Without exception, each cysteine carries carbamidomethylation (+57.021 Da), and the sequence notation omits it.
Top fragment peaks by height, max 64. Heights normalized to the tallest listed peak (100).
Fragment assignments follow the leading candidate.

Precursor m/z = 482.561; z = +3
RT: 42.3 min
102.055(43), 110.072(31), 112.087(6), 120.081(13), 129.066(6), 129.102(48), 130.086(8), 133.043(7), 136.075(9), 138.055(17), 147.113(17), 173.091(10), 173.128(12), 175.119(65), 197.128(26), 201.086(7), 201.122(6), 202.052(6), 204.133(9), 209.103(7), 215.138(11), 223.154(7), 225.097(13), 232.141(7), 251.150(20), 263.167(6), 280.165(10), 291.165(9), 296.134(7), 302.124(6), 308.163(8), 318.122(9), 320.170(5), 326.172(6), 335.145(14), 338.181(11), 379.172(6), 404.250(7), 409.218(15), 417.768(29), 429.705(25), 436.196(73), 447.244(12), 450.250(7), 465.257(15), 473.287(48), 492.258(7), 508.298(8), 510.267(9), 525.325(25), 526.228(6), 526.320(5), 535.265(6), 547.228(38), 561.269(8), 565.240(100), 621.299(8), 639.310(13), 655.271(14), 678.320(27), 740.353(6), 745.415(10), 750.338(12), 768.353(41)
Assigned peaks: 175.119: y1 +R, 335.145: y2 +C, 436.196: y3 +T, 565.240: y4 +E, 678.320: y5 +L, 201.122: b2 +IS, 338.181: b3 +H, 409.218: b4 +A, 510.267: b5 +T, 639.310: b6 +E, 768.353: b7 +E, 318.122: y2-NH3, 547.228: y4-H2O, 320.170: b3-H2O, 492.258: b5-H2O, 621.299: b6-H2O, 750.338: b7-H2O, 173.128: a2, 740.353: a7, 173.091: int. AT, 209.103: int. HA, 225.097: int. SH, 296.134: int. SHA, 102.055: imm E, 110.072: imm H, 112.087: imm R-NH3, 133.043: imm C(cam)
Best candidate: ISHATEELETCR
Match probability: 99%
Formula: C58H96N18O23S | Monoisotopic mass: 1444.6616 Da | Matched intensity: 55% | Bonds covered: 10 of 11 | Stretches of unproven order: I1-S2

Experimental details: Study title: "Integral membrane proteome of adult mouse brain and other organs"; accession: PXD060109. The sample was obtained from Mus musculus. Recorded for this sample: genotype: wild type; material: heart; extract: integral membrane fraction (carbonate-extracted); time: adult. Digestion: trypsin.